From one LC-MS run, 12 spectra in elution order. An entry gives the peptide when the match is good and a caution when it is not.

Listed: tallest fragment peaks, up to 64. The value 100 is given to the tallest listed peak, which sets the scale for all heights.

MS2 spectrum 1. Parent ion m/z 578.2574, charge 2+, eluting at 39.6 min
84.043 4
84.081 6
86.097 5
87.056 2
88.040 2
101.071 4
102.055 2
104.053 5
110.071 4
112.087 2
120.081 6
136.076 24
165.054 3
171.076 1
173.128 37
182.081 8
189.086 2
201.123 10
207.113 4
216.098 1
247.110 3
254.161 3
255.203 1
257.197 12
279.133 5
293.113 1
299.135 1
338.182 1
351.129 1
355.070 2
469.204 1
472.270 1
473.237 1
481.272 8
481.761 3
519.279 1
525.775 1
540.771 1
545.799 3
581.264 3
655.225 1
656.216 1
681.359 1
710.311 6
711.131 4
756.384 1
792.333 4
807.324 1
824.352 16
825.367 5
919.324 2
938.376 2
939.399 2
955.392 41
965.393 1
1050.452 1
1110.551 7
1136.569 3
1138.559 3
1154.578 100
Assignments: 182.081 y1 +Y, 338.182 y2 +R, 581.264 y4 +NE, 710.311 y5 +E, 824.352 y6 +N, 955.392 y7 +M, 201.123 b2 +TV, 807.324 y6-17, 173.128 a2, 84.043 immonium E-18, 87.056 immonium N, 102.055 immonium E, 104.053 immonium M, 112.087 immonium R-17, 136.076 immonium Y
ID: TVMNENERY
Estimated confidence: very strong
Runners-up: none close
Source protein: Choline-phosphate cytidylyltransferase A (PCYT1A, P49585) | Location: 125-133 | Residues whose order the peaks leave open: T1-V2, N6-E7

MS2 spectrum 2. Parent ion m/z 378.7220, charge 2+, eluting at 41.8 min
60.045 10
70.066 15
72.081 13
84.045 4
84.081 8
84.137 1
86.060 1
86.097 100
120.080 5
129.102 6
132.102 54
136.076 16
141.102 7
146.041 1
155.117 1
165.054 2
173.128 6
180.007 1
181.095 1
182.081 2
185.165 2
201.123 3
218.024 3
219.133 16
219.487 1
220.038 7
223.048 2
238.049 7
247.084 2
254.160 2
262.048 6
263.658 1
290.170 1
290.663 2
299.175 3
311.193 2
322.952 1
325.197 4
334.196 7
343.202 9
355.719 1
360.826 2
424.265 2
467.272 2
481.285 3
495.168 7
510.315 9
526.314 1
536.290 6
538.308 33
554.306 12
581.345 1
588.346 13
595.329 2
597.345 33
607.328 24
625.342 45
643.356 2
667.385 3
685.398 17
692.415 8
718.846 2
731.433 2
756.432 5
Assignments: 132.102 y1 +L, 219.133 y2 +S, 290.170 y3 +A, 588.346 y6 +AAR, 685.398 y7 +P, 343.202 y7(2+), 467.272 b5, 538.308 b6 +A, 625.342 b7 +S, 201.123 y2-18, 667.385 y7-18, 334.196 y7-18(2+), 607.328 b7-18, 141.102 a2, 510.315 a6, 597.345 a7, 756.432 parent, 554.306 internal PAARAS, 60.045 immonium S, 70.066 immonium P, 86.097 immonium L/I
ID: APAARASL
Estimated confidence: very weak
Runners-up: AARPAASL, very weak; RPGQVSL, very weak; PAAARASL, very weak

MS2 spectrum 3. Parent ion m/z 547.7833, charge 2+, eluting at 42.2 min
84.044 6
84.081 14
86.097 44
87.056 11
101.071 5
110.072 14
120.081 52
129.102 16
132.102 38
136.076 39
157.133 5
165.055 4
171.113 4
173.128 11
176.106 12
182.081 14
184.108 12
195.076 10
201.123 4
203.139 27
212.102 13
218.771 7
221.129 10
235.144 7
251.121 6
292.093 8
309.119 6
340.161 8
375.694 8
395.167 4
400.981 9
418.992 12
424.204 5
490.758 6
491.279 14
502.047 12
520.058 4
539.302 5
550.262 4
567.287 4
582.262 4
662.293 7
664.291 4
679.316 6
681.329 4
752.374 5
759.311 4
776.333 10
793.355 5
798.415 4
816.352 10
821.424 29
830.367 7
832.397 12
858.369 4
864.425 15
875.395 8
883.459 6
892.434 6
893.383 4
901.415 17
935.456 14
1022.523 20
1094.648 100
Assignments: none
ID: not identified

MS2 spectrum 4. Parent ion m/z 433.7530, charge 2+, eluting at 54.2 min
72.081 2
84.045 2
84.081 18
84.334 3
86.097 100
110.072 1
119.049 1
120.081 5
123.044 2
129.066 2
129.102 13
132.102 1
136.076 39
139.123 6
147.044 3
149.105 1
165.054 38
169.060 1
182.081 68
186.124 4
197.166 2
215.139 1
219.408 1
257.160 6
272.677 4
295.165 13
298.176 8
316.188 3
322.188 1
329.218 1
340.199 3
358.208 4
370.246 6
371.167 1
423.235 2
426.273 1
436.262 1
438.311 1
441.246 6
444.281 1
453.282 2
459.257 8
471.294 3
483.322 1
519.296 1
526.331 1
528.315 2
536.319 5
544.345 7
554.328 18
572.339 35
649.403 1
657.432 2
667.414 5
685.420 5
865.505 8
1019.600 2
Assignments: 182.081 y1 +Y, 295.165 y2 +L, 129.066 b2 +AG, 257.160 b3 +K, 358.208 b4 +T, 459.257 b5 +T, 572.339 b6 +I, 685.420 b7 +L, 340.199 b4-18, 441.246 b5-18, 554.328 b6-18, 667.414 b7-18, 544.345 a6, 657.432 a7, 186.124 internal GK, 215.139 internal TI, 298.176 internal TTI-18, 316.188 internal TTI, 444.281 internal KTTI, 84.081 immonium K-17, 86.097 immonium L/I, 136.076 immonium Y
ID: AGKTTILY
Estimated confidence: moderate
Runners-up: AGKTTLLY, very weak

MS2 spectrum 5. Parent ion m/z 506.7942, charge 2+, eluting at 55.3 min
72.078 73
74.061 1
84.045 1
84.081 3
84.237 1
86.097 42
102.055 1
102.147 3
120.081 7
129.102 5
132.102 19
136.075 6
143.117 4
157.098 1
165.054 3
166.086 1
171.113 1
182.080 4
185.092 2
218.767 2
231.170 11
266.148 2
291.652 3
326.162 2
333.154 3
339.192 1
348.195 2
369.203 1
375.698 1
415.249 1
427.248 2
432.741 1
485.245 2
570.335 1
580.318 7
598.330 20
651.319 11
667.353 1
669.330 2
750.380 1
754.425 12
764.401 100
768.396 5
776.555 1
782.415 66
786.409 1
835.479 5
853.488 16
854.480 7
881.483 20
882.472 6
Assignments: none
ID: unknown

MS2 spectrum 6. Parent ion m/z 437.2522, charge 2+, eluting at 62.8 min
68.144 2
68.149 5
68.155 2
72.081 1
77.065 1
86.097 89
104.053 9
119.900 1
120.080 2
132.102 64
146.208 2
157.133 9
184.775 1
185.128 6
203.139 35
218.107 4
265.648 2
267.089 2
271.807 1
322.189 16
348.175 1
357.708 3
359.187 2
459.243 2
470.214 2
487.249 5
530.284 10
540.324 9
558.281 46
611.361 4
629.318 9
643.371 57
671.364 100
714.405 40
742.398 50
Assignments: 132.102 y1 +L, 203.139 y2 +A, 359.187 b3 +MAR, 487.249 b5 +GA, 558.281 b6 +A, 671.364 b7 +L, 742.398 b8 +A, 185.128 y2-18, 470.214 b5-17, 530.284 a6, 643.371 a7, 714.405 a8, 86.097 immonium L/I, 104.053 immonium M
ID: MARGAALAL
Estimated confidence: strong
Runners-up: none close
Source protein: CD99 antigen (CD99, P14209) | Location: 1-9 | Residues whose order the peaks leave open: M1-R3, G4-A5

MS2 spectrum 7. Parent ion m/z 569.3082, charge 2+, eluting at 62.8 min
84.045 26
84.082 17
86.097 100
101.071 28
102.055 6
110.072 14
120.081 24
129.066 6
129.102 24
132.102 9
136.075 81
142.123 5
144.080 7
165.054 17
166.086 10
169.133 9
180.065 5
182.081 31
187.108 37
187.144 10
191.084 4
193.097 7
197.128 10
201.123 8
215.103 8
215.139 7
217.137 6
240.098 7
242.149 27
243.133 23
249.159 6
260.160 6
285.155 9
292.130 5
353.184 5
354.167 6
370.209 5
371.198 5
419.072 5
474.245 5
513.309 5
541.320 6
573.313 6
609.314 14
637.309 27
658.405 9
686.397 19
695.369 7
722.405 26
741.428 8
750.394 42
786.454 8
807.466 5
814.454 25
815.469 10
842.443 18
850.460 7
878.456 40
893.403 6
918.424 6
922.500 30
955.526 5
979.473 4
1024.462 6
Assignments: 132.102 y1 +L, 260.160 y2 +Q, 474.245 b4, 637.309 b5 +Y, 750.394 b6 +L, 878.456 b7 +Q, 242.149 y2-18, 243.133 y2-17, 370.209 y3-18, 371.198 y3-17, 573.313 b5-64, 686.397 b6-64, 814.454 b7-64, 609.314 a5, 722.405 a6, 850.460 a7, 84.045 immonium Q-17, 86.097 immonium L/I, 101.071 immonium Q, 136.075 immonium Y
ID: VM(ox)RAYLQQL
Estimated confidence: strong
Runners-up: none close
Source protein: Actin-related protein 2/3 complex subunit 3 (ARPC3, O15145) | Location: 128-136 | Residues whose order the peaks leave open: V1-A4

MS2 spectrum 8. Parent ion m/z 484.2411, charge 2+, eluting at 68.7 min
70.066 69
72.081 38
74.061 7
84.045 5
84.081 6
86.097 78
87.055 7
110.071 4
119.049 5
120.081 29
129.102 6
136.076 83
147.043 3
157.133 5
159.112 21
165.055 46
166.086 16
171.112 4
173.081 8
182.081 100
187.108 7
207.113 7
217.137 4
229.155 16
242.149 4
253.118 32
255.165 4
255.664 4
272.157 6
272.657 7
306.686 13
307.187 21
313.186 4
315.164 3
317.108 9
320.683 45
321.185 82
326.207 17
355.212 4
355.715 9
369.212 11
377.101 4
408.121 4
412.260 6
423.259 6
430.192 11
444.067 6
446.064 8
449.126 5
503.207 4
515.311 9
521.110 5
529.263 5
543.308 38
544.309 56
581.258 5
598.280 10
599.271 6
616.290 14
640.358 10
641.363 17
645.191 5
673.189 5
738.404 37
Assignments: 182.081 y1 +Y, 253.118 y2 +A, 187.108 b2 +SV, 503.207 b5 +DSN, 616.290 b6 +L, 598.280 b6-18, 599.271 b6-17, 159.112 a2, 315.164 internal SNL, 317.108 internal DSN, 430.192 internal DSNL, 72.081 immonium V, 86.097 immonium L/I, 87.055 immonium N, 136.076 immonium Y
ID: SVDSNLVAY
Estimated confidence: strong
Runners-up: none close
Source protein: DmX-like protein 1 (DMXL1, Q9Y485) | Location: 1111-1119 | Residues whose order the peaks leave open: S1-V2, D3-N5
Probable co-eluting peptide: MIRAAPPPL, 2+, precursor 483.28. Ions: 229.155 y2, 326.207 y3, 423.259 y4, 543.308 b5, 640.358 b6

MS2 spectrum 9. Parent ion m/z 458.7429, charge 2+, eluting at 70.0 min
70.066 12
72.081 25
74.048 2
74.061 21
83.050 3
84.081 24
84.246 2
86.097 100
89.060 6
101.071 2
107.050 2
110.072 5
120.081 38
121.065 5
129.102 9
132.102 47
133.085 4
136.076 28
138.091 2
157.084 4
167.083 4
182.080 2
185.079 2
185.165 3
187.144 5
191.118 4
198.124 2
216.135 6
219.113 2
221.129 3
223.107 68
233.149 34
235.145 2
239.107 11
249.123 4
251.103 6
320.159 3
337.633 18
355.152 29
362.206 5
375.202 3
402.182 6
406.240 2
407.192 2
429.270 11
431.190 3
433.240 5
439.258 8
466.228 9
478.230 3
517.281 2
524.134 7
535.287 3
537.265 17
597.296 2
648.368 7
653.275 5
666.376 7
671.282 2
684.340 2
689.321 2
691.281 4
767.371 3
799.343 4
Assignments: 132.102 y1 +L, 233.149 y2 +T, 666.376 y6, 251.103 b2 +SY, 466.228 b4 +SK, 537.265 b5 +A, 684.340 b6 +F, 362.206 y3-18, 433.240 y4-18, 648.368 y6-18, 767.371 b7-18, 223.107 a2, 191.118 internal AF-28, 198.124 internal SK-18, 216.135 internal SK, 219.113 internal AF, 221.129 internal FT-28, 249.123 internal FT, 320.159 internal AFT, 74.061 immonium T, 84.081 immonium K-17, 86.097 immonium L/I, 120.081 immonium F, 136.076 immonium Y
ID: SYSKAFTL
Estimated confidence: moderate
Runners-up: none close

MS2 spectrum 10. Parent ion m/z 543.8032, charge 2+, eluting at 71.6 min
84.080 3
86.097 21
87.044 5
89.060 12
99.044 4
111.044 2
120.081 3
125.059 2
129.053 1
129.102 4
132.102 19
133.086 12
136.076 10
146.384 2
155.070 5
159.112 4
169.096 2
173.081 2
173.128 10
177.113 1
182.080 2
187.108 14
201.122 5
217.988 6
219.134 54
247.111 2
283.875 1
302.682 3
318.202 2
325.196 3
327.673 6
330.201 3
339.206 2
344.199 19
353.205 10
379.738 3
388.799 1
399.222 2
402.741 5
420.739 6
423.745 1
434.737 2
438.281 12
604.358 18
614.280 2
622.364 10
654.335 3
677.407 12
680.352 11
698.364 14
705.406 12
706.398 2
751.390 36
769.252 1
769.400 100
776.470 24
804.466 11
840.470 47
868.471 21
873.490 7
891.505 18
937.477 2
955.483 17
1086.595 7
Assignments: none
ID: not identified

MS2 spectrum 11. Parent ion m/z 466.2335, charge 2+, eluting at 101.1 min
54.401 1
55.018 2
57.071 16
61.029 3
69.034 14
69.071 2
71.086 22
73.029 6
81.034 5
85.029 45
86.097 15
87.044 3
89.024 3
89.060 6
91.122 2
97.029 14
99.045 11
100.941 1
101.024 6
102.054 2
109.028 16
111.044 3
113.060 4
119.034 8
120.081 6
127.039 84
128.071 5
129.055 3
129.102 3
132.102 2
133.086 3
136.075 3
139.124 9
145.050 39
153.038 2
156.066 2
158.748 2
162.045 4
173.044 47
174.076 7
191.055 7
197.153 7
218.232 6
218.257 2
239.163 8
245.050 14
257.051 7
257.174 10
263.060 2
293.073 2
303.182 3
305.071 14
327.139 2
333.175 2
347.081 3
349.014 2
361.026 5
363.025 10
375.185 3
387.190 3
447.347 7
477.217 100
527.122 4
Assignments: none
ID: no peptide assigned

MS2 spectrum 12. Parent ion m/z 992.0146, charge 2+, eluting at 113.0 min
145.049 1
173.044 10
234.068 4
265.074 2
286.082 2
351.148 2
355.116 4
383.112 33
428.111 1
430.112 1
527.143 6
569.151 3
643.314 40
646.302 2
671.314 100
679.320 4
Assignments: none
ID: none found

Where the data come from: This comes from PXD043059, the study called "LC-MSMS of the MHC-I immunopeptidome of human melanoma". The biological material was derived from Homo sapiens. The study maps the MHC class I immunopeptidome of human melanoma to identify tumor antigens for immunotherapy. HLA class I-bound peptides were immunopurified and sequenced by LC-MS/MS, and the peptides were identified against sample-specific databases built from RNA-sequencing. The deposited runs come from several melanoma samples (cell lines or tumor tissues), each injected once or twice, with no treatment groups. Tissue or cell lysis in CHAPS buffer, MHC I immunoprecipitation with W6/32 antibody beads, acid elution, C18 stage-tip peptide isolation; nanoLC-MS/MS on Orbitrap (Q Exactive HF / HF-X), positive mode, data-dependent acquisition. Undigested sample; no protease applied.